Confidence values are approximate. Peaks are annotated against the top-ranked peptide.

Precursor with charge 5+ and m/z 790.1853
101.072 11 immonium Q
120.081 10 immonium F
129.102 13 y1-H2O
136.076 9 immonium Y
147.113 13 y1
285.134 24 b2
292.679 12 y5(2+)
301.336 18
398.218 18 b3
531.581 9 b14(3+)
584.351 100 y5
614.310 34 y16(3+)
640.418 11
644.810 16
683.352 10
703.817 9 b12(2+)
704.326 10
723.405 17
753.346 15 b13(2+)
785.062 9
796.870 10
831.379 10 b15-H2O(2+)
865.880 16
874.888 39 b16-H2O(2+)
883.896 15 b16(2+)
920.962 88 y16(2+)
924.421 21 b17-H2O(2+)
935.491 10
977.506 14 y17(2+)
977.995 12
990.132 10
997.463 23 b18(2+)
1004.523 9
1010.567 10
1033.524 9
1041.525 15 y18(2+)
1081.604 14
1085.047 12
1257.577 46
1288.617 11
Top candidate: FHIYN[Deamidated]GTRPCESVSSSVQLPEDELFARSPDPRSPK
P(correct): 75%

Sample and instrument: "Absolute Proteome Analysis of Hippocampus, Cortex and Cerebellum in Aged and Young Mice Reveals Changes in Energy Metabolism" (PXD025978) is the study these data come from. Sample source (organism): Mus musculus. Conditions of this sample: strain: C57BL/10J; extract: SDS lysate, MED FASP LysC and trypsin digest. Proteolysis: trypsin. Instrument: Q Exactive HF (fragmentation by HCD).